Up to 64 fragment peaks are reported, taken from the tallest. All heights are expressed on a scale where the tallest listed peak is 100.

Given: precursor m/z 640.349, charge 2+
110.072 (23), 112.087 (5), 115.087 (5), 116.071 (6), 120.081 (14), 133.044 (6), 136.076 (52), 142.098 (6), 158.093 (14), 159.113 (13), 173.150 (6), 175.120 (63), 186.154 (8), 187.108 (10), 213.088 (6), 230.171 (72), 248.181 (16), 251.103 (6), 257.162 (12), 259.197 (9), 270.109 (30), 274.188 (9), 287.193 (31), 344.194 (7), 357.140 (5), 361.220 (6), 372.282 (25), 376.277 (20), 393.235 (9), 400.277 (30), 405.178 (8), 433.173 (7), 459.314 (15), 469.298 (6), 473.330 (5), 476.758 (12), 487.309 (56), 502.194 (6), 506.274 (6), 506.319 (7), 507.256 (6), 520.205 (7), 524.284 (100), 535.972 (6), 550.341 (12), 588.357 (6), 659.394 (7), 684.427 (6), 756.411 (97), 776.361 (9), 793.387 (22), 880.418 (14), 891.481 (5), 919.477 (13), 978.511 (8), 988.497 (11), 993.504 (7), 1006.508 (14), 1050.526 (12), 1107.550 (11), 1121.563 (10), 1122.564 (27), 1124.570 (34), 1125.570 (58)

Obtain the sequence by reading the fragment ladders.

For precursor m/z 640.349 and charge 2+: neutral mass 1278.683 Da.

y fragments, read from the C-terminus, starting with one water and one proton (19.018):
y1 175.120: +156.102 = R
y2 274.188: +99.068 = V
y3 361.220: +87.032 = S
y4 524.284: +163.064 = Y
y? 793.387: +269.103 = an unassigned stretch
y? 880.418: +87.031 = S
y? 993.504: +113.086 = L/I
From the final y ion to the whole peptide (MH+): 286.19 = G with the terminal +229.16

From a start of one proton (1.007), the b ions read from the N-terminal end:
b1 287.193: +286.186 = G with the terminal +229.16
b2 400.277: +113.084 = L/I
b3 487.309: +87.032 = S
b? 756.411: +269.102 = an unassigned stretch
b? 919.477: +163.066 = Y
b? 1006.508: +87.031 = S
Delta (MH+ - H2O - last b): 255.17 = a mass that would fit R + V

Putting the steps together: (tmt)-GLS[269.102 Da]YSVR. This is not a full sequence. Read L as L or I.

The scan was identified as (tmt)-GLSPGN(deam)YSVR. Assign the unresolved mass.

PGN(deam) accounts for the 269.102 gap (calc. 269.101).
Whole peptide: calculated 1278.677 Da, measured 1278.683.

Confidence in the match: 0.99
Matched peaks:
R-NH3 immonium	112.09
Y immonium	136.08
y1-NH3	158.09
internal SV-CO	159.11
y1	175.12
internal SV	187.11
whole tag	230.17
internal YS	251.10
y2-NH3	257.16
a1	259.20
internal PGN(deam)	270.11
y2	274.19
b1	287.19
y3-NH3	344.19
internal SPGN(deam)	357.14
y3	361.22
a2	372.28
b2	400.28
internal PGN(deam)Y	433.17
a3	459.31
b3-H2O	469.30
b3	487.31
y4-H2O	506.27
y4-NH3	507.26
internal PGN(deam)YS	520.21
y4	524.28
b6	756.41
y7-NH3	776.36
y7	793.39
y8	880.42
a7	891.48
b7	919.48
a8	978.51
b8-H2O	988.50
y9	993.50
b8	1006.51